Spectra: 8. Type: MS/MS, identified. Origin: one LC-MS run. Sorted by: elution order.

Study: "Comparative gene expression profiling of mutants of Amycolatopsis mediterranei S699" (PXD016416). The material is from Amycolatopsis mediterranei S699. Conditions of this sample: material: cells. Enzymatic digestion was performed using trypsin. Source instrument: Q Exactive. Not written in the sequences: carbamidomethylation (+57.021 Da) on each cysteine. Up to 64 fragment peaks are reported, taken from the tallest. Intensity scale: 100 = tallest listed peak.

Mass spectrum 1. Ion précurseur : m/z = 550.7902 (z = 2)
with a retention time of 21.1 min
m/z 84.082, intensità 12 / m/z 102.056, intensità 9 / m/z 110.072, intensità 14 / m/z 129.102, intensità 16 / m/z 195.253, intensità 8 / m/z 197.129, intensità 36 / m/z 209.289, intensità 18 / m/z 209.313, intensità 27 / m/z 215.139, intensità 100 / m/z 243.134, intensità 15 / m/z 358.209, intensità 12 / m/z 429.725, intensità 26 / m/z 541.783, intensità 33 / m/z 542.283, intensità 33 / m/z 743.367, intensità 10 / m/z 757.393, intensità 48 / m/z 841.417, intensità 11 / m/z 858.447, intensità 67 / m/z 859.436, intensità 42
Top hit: ELTGGREPNK
How sure: 90%
Modified residues: none | Theoretical neutral mass: 1099.5622 Da | Precursor mass error: +3.3 ppm | Measured neutral mass: 1099.566 Da
Peak labels: imm(K-NH3) 84.082, a1 102.056, y1-H2O 129.102, a2 215.139, b2 243.134, y3 358.209, y8 2+ 429.725, p-H2O 2+ 541.783, p-H2O 2+ isotope 542.283, b7 743.367, y7 757.393, y8-NH3 841.417, y8 858.447

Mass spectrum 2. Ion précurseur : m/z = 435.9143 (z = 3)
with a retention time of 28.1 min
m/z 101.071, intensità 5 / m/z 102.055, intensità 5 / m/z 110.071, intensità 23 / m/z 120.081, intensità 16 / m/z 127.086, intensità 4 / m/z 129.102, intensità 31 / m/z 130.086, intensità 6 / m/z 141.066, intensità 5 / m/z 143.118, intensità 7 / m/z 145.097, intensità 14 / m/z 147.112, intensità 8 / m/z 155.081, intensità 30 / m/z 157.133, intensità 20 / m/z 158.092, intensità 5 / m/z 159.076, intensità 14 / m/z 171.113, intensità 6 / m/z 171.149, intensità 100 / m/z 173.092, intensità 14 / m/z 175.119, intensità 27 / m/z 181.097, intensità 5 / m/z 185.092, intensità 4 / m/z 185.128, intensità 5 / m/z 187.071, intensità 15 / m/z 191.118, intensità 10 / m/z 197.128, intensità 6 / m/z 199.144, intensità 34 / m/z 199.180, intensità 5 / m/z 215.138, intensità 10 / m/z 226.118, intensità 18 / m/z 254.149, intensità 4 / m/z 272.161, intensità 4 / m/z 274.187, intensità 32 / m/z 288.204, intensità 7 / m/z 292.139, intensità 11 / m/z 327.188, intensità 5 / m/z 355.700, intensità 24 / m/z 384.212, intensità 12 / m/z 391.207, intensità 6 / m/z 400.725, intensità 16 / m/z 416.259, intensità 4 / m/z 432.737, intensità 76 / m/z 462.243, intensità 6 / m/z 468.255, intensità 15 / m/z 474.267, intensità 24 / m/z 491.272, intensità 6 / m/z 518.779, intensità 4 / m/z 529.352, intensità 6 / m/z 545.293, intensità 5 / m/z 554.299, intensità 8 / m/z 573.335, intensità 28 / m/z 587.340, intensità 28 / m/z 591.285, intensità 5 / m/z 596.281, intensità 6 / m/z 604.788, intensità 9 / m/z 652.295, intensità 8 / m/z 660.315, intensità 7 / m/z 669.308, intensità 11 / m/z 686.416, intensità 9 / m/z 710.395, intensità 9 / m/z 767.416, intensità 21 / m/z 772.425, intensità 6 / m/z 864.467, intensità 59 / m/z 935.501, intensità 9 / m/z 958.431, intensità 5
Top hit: VVATAPGHVAEVR
How sure: 99%
Modified residues: none | Theoretical neutral mass: 1304.7201 Da | Precursor mass error: +0.8 ppm | Measured neutral mass: 1304.721 Da
Peak labels: imm(E) 102.055, imm(H) 110.071, int(PG-CO) 127.086, int(VA-CO) 143.118, int(AT-CO) 145.097, int(PG) 155.081, y1-NH3 158.092, int(VA) 171.113, a2 171.149, int(AT) 173.092, y1 175.119, b2 199.144, int(APG) 226.118, int(VAT-H2O) 254.149, int(VAT) 272.161, y2 274.187, int(PGH) 292.139, y6 2+ 355.700, y7 2+ 384.212, int(PGHV) 391.207, y8 2+ 432.737, int(PGHVA) 462.243, y9 2+ 468.255, y4 474.267, y10 2+ 518.779, y11-H2O 2+ 545.293, y11 2+ 554.299, y5 573.335, int(PGHVAE) 591.285, y6 710.395, y7 767.416, y8 864.467, y9 935.501

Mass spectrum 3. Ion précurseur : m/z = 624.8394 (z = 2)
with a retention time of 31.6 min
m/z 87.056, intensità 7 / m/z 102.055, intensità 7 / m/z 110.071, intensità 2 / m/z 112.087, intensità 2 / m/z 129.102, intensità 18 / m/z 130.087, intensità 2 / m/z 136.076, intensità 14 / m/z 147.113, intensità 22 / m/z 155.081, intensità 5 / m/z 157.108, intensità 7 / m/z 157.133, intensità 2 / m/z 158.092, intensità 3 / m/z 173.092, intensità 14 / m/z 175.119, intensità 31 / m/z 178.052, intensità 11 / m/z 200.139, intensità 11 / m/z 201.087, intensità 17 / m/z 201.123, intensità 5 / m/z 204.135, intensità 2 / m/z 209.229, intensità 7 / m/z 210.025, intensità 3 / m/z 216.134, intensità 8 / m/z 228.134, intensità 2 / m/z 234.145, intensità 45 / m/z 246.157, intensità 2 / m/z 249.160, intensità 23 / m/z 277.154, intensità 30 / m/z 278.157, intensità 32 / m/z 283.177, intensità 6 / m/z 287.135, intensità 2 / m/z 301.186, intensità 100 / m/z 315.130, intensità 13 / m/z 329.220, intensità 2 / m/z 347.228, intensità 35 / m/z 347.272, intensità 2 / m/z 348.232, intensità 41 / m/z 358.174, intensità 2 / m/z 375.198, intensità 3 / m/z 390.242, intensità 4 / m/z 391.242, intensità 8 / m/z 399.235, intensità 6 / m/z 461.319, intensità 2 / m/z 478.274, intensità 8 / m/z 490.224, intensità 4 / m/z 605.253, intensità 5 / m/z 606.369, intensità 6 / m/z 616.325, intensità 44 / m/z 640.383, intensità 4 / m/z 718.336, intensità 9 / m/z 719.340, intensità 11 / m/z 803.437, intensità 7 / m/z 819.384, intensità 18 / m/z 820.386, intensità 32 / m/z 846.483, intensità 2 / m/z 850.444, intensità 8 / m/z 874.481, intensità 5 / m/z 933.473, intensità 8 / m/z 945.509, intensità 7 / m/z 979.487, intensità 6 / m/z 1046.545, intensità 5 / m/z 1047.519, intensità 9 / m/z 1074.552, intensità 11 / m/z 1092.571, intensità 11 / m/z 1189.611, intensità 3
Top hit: RIEAGLYAAER
How sure: 99%
Modified residues: none | Theoretical neutral mass: 1247.6622 Da | Precursor mass error: +1.6 ppm | Measured neutral mass: 1247.664 Da
Peak labels: imm(E) 102.055, imm(R-NH3) 112.087, imm(Y) 136.076, y1-H2O 157.108, y1-NH3 158.092, y1 175.119, y2-NH3 287.135, y3-NH3 358.174, y3 375.198, b3 399.235, p-NH3 2+ 616.325, b6 640.383, b7 803.437, a8 846.483, y8 850.444, b8 874.481, b9 945.509, y9 979.487, b10 1074.552, y10 1092.571
Further peaks fit a co-eluting peptide: AENITLDDEAR, 2+, precursor 623.80. Ions: b2 201.087, y2 246.157, b3 315.130, y4 490.224, y5 605.253, y6 718.336, y7 819.384

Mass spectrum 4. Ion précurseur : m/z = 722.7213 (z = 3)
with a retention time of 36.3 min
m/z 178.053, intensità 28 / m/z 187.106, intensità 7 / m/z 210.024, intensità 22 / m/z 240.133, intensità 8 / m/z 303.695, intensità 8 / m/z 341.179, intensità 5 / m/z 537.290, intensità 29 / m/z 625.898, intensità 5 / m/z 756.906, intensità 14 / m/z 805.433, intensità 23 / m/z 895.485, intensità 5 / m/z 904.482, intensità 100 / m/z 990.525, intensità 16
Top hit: VSATPTPPASLRPSDNVVTTR
How sure: 90%
Modified residues: none | Theoretical neutral mass: 2165.1440 Da | Precursor mass error: -0.9 ppm | Measured neutral mass: 2165.142 Da
Peak labels: b2 187.106, b3-H2O 240.133, b4-H2O 341.179, y14 2+ 756.906, y15 2+ 805.433, y17 2+ 904.482, y19 2+ 990.525

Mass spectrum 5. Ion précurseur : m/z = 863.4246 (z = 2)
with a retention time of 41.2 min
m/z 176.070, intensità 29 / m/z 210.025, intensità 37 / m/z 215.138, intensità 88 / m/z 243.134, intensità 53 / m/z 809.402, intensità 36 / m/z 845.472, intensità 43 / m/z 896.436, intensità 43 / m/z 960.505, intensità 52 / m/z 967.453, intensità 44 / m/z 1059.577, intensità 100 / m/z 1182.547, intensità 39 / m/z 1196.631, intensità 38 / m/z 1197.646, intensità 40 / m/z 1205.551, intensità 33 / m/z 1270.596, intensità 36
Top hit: ELLTSGGTASGPVSFM[Oxidation]R
How sure: 90%
Modified residues: oxidation on M16 | Theoretical neutral mass: 1724.8403 Da | Precursor mass error: -3.3 ppm | Measured neutral mass: 1724.835 Da
Peak labels: a2 215.138, b2 243.134, y7 809.402, y8 896.436, y9 967.453, y12 1182.547

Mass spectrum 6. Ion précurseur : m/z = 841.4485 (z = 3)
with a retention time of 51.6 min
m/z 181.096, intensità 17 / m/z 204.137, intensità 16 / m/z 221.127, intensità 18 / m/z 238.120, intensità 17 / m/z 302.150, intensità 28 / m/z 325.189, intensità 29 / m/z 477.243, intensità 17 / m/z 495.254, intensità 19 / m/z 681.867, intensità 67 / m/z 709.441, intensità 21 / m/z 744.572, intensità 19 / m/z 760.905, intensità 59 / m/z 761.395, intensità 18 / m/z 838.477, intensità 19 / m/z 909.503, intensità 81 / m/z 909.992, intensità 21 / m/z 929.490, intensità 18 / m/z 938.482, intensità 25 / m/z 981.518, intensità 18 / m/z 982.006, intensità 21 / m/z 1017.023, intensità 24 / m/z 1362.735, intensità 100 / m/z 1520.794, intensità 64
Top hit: AVATFASGPTVGTPEQVAEHLAALGK
How sure: 90%
Modified residues: none | Theoretical neutral mass: 2521.3177 Da | Precursor mass error: +2.4 ppm | Measured neutral mass: 2521.324 Da
Peak labels: y2 204.137, b4-H2O 325.189, y13 2+ 681.867, y7 709.441, y15 2+ 760.905, y8 838.477, y9 909.503, y19-NH3 2+ 929.490, y20 2+ 981.518, y21 2+ 1017.023, y13 1362.735, y15 1520.794

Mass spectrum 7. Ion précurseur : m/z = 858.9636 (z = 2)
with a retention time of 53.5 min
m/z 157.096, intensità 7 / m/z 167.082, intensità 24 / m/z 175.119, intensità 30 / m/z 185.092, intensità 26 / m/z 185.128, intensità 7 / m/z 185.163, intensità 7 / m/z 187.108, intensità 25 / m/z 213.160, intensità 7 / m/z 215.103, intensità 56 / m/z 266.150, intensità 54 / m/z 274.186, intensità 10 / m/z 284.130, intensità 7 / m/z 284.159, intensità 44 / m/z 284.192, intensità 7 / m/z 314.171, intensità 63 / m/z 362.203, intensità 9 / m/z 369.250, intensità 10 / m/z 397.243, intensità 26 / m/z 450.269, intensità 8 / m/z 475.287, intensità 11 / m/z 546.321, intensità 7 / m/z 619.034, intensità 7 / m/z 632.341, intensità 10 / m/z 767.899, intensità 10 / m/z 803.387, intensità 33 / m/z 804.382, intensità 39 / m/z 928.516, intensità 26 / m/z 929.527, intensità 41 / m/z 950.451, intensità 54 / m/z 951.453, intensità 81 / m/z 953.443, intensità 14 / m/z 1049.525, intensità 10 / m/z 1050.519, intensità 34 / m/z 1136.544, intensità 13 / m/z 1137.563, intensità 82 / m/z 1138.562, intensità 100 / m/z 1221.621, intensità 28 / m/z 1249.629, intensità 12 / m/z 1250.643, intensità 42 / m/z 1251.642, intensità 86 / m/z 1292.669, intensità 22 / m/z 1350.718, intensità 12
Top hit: LAPSVLSVFGDEVEVR
How sure: 90%
Modified residues: none | Theoretical neutral mass: 1715.9094 Da | Precursor mass error: +1.9 ppm | Measured neutral mass: 1715.913 Da
Peak labels: y1 175.119, b2 185.128, y2 274.186, b5-H2O 450.269, y7 803.387, y8 950.451, y9 1049.525, y10 1136.544, y11 1249.629
Further peaks fit a co-eluting peptide: DVVIAYEPVWAIGTGK, 2+, precursor 859.46. Ions: b2 215.103, b3 314.171, y4 362.203, y5 475.287, y6 546.321, y9 928.516

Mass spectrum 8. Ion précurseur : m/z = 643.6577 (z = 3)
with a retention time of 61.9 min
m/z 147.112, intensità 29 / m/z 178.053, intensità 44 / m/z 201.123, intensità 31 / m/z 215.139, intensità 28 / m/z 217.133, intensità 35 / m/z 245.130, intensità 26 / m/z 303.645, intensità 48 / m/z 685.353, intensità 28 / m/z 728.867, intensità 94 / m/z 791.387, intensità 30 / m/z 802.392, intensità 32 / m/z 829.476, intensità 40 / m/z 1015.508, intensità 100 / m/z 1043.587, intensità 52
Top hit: LDPFSPEKPEDVEWLK
How sure: 90%
Modified residues: none | Theoretical neutral mass: 1927.9567 Da | Precursor mass error: -2.8 ppm | Measured neutral mass: 1927.951 Da
Peak labels: y1 147.112, a2 201.123, y11 2+ 685.353, y12 2+ 728.867, y13 2+ 802.392, y8 1015.508